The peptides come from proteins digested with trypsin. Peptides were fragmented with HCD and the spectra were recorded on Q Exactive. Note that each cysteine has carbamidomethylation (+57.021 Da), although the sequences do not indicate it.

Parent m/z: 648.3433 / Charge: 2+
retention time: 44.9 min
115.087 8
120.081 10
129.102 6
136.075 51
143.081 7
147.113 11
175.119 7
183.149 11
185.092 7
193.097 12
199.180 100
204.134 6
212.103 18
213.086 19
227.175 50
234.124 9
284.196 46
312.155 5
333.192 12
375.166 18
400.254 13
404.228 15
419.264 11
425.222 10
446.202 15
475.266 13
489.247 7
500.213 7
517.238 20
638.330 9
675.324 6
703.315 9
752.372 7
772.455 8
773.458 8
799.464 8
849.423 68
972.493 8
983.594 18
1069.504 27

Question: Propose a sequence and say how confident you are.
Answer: LLGYPNYAAWK
Match confidence: 0.99

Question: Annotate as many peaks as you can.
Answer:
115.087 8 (int AA-CO)
120.081 10 (unassigned)
129.102 6 (y1-H2O)
136.075 51 (imm Y)
143.081 7 (int AA)
147.113 11 (y1)
175.119 7 (unassigned)
183.149 11 (unassigned)
185.092 7 (unassigned)
193.097 12 (unassigned)
199.180 100 (a2)
204.134 6 (unassigned)
212.103 18 (int PN)
213.086 19 (unassigned)
227.175 50 (b2)
234.124 9 (unassigned)
284.196 46 (b3)
312.155 5 (unassigned)
333.192 12 (y2)
375.166 18 (int YPN)
400.254 13 (unassigned)
404.228 15 (y3)
419.264 11 (unassigned)
425.222 10 (unassigned)
446.202 15 (int PNYA)
475.266 13 (y4)
489.247 7 (unassigned)
500.213 7 (unassigned)
517.238 20 (int PNYAA)
638.330 9 (y5)
675.324 6 (unassigned)
703.315 9 (int PNYAAW)
752.372 7 (y6)
772.455 8 (unassigned)
773.458 8 (unassigned)
799.464 8 (unassigned)
849.423 68 (y7)
972.493 8 (unassigned)
983.594 18 (unassigned)
1069.504 27 (y9)

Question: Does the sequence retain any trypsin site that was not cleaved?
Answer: No missed cleavages.

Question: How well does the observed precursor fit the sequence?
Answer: The calculated m/z is 648.3428, so the error is +0.8 ppm.

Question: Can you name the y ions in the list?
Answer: y1, y2, y3, y4, y5, y6, y7 and y9.